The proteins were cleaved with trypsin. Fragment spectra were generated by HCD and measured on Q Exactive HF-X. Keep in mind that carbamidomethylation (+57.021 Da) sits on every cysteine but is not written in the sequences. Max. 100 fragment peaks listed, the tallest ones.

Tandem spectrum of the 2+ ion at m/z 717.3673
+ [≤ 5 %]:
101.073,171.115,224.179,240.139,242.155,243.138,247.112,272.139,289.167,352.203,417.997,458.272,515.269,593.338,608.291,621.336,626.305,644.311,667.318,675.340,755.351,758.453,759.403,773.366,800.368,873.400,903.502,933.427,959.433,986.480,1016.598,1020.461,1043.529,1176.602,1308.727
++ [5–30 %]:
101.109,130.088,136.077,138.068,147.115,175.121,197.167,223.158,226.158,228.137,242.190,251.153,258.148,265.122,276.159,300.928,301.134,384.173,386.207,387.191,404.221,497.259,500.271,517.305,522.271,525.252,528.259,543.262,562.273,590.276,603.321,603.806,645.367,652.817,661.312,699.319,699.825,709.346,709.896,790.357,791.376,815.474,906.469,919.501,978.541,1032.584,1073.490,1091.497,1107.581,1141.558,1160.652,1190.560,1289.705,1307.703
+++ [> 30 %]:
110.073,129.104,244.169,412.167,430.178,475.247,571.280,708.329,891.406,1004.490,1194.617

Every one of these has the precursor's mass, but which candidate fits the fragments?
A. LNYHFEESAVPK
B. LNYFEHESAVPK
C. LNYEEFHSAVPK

Answer: A

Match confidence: 99%
Fragment annotation: 101.109: Imm-K, 110.073: Imm-H, 129.104: y1-H2O, 130.088: y1-NH3, 136.077: Imm-Y, 147.115: y1, 226.158: y2-H2O, 228.137: b2, 244.169: y2, 500.271: a4, 522.271: y9++, 528.259: b4, 603.806: y10++, 644.311: b11++, 675.340: b5, 759.403: y7, 906.469: y8, 933.427: b7, 1020.461: b8, 1043.529: y9, 1073.490: b9-H2O, 1091.497: b9, 1190.560: b10
Probable second peptide in the scan: EYHLTEADWNR (2+), giving 175.121: y1, 289.167: y2, 430.178: b3, 475.247: y3, 543.262: b4, 590.276: y4, 661.312: y5, 790.357: y6, 891.406: y7, 1004.490: y8, 1141.558: y9